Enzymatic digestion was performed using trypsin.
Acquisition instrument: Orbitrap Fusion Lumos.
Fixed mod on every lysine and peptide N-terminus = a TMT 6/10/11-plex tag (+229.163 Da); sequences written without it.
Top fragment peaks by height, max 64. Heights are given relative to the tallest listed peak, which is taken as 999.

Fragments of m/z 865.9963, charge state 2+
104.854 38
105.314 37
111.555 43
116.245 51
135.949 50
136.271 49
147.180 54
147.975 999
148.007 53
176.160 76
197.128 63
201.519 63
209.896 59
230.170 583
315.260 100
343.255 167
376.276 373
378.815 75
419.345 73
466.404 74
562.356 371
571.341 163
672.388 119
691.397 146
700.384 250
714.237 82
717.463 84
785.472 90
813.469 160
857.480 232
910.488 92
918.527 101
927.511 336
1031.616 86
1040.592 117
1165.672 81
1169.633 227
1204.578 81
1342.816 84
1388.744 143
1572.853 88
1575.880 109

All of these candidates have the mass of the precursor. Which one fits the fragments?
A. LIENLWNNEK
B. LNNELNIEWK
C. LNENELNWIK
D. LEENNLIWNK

LNNELNIEWK, choice B. Matched b and y ion counts: 3 for A, 13 for B, 5 for C and 3 for D.

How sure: firm, 99%
Assignments:
230.170: intact tag
315.260: a1
343.255: b1
376.276: y1
562.356: y2
571.341: b3
672.388: a4
691.397: y3
700.384: b4
785.472: a5
813.469: b5
857.480: parent-NH3 2+
910.488: b6-NH3
918.527: y5
927.511: b6
1031.616: y6
1040.592: b7
1169.633: b8
1388.744: y9